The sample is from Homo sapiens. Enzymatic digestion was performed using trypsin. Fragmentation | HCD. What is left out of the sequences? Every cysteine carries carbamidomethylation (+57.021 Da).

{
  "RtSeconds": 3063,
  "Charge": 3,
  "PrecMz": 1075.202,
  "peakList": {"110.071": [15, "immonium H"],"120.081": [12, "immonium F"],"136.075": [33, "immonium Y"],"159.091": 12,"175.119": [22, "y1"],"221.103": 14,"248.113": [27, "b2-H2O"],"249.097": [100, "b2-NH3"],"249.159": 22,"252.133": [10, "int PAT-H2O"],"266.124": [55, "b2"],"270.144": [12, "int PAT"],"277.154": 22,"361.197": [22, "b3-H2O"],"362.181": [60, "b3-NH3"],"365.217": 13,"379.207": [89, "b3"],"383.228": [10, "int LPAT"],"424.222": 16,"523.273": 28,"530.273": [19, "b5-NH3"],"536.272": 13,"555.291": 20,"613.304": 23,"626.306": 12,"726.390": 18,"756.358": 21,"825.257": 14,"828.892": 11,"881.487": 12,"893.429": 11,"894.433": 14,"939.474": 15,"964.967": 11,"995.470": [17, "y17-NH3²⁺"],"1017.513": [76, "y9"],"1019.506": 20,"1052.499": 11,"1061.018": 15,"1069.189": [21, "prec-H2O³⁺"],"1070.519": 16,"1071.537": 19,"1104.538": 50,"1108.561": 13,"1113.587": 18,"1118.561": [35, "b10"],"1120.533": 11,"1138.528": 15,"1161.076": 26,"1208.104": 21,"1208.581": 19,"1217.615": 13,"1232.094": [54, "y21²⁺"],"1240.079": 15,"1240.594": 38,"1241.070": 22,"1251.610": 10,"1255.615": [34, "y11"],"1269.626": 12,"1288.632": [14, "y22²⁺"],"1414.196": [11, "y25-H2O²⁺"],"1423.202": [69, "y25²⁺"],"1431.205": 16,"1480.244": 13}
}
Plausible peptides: {"QHLPATLPEMVAFYQELHTPTQGQTMVR": "probable"}
Formula: C143H223N39O42S2
Calculated monoisotopic mass: 3222.5954 Da
Share of listed intensity explained: 53%
Source protein: UNC5C-like protein (UNC5CL, Q8IV45)
Location: 67-94
Taxon: Homo sapiens
Neutral mass: 3222.584 Da